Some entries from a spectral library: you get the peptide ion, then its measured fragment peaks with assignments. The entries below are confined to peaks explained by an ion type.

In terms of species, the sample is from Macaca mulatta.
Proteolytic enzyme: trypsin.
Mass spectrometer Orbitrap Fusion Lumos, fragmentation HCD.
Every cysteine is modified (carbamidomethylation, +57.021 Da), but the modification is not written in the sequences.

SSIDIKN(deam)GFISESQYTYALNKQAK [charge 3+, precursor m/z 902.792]
175.071 24 b2
199.071 12 internal SE-H2O
201.124 21 y2-NH3
216.099 26 internal SQ
217.082 25 internal SE
218.150 20 y2
229.119 12 internal ID
270.146 43 b3-H2O
286.104 15 internal SES-H2O
288.157 12 b3
304.115 15 internal SES
336.156 12 internal TYA
346.211 25 y3
385.172 23 b4-H2O
403.183 100 b4
468.265 12 y8^2
474.305 29 y4
488.275 14 a5
498.255 13 b5-H2O
516.267 37 b5
518.797 15 y9^2
588.349 32 y5
701.432 45 y6
759.390 16 b7
772.468 73 y7
816.419 16 b8
897.115 12 precursor-NH3^3
935.530 85 y8
963.477 39 b9
1032.011 25 y18^2
1032.515 40 y18^2+i
1036.578 84 y9
1076.561 33 b10
1087.537 13 y19-NH3^2
1096.054 32 y19^2
1145.580 19 b11-H2O
1163.586 21 b11
1181.626 15 y10-H2O
1199.641 72 y10
1327.695 19 y11
1414.745 25 y12
Certainty: 0.98

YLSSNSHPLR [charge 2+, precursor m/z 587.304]
110.071 2 imm H
136.075 41 imm Y
173.129 2 internal LS-CO
175.119 7 y1
201.122 1 internal LS
249.160 58 a2
277.155 17 b2
288.205 2 y2
364.187 4 b3
385.256 29 y3
405.714 4 y7^2
440.227 4 y8-H2O^2
440.720 4 y8-NH3^2
449.232 20 y8^2
496.768 2 y9-H2O^2
497.264 2 y9-NH3^2
505.772 9 y9^2
522.314 11 y4
578.294 3 precursor-H2O^2
578.797 7 precursor-NH3^2
609.347 9 y5
723.390 10 y6
761.355 3 a7
771.339 3 b7-H2O
789.354 5 b7
810.422 21 y7
879.442 6 y8-H2O
880.434 7 y8-NH3
897.453 100 y8
1010.540 9 y9
Certainty: 0.99